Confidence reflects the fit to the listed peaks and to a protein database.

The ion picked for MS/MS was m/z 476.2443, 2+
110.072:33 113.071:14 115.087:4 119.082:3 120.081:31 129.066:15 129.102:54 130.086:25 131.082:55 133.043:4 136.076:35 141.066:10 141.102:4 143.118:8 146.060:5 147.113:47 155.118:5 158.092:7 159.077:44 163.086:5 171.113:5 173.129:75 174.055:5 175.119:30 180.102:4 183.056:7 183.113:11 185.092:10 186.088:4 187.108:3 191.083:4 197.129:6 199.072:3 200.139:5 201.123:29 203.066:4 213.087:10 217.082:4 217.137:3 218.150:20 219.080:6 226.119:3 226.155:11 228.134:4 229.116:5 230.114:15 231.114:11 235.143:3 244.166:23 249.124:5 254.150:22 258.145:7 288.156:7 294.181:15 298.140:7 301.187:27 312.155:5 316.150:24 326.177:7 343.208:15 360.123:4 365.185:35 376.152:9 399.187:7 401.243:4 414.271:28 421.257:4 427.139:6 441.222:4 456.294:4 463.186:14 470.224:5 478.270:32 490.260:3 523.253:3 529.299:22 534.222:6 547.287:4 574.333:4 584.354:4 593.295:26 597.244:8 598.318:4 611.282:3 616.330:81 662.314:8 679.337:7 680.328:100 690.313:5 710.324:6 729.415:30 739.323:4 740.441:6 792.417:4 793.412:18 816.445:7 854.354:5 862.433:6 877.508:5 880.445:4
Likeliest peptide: ASLSDIM[+15.9949]AK (confidence 99%)
Modified residues: oxidation on M7
Molecular formula: C39H70N10O15S
Precursor error: -0.2 ppm
Cleavage: one end was not made by the enzyme
Order not shown by the fragments: none
Explained peaks: 147.113: y1 +K, 218.150: y2 +A, 365.185: y3 +M[+15.9949], 478.270: y4 +I, 593.295: y5 +D, 680.328: y6 +S, 793.412: y7 +L, 880.445: y8 +S, 159.077: b2 +AS, 129.102: y1-H2O, 130.086: y1-NH3, 200.139: y2-H2O, 201.123: y2-NH3, 301.187: y3-CH4SO, 414.271: y4-CH4SO, 529.299: y5-CH4SO, 616.330: y6-CH4SO, 662.314: y6-H2O, 729.415: y7-CH4SO, 816.445: y8-CH4SO, 862.433: y8-H2O, 141.066: b2-H2O, 254.150: b3-H2O, 131.082: a2, 244.166: a3, 288.156: SLS internal, 298.140: LSD-H2O internal, 316.150: LSD internal, 376.152: DIM[+15.9949] internal, 463.186: SDIM[+15.9949] internal

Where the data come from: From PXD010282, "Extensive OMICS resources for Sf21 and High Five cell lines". Species listed for the study: Spodoptera frugiperda and Trichoplusia ni. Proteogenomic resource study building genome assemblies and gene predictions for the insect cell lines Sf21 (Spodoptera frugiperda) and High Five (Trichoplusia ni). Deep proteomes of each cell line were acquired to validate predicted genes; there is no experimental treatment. The proteins had been digested by trypsin. Peaks come from MaxQuant's processed lists, in which most multiply charged fragments are given as 1+.